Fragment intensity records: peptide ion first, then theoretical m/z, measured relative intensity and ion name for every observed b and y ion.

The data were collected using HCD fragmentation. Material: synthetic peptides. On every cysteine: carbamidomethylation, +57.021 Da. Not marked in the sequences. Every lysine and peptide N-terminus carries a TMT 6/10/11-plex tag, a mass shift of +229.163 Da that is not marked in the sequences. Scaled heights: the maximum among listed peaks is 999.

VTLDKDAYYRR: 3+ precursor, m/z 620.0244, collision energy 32
175.119 989 y1
329.239 150 b1
364.696 150 y5++
430.286 60 b2
543.370 30 b3
565.845 589 b6++
600.838 400 y7++
658.397 420 b4
682.895 180 b8++
714.893 40 y9++
728.384 220 y5
764.427 130 b9++
765.417 190 y10++
842.477 999 b10++
1130.682 110 b6
1527.846 70 b9
1529.827 40 y10

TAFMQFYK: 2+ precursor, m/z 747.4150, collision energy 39
331.218 699 b1
376.276 999 y1
402.255 859 b2
539.339 759 y2
549.323 859 b3
680.364 539 b4
686.407 639 y3
808.422 739 b5
814.466 400 y4
945.507 410 y5
955.491 360 b6
1092.575 320 y6
1118.554 200 b7
1163.612 240 y7

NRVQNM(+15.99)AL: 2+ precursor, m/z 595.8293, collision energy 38
132.102 229 y1
203.139 289 y2
344.213 120 b1
350.174 36 y3
364.224 277 b4++
421.246 999 b5++
494.763 710 b6++
500.314 205 b2
530.282 337 b7++
599.383 132 b3
727.441 156 b4
841.484 169 b5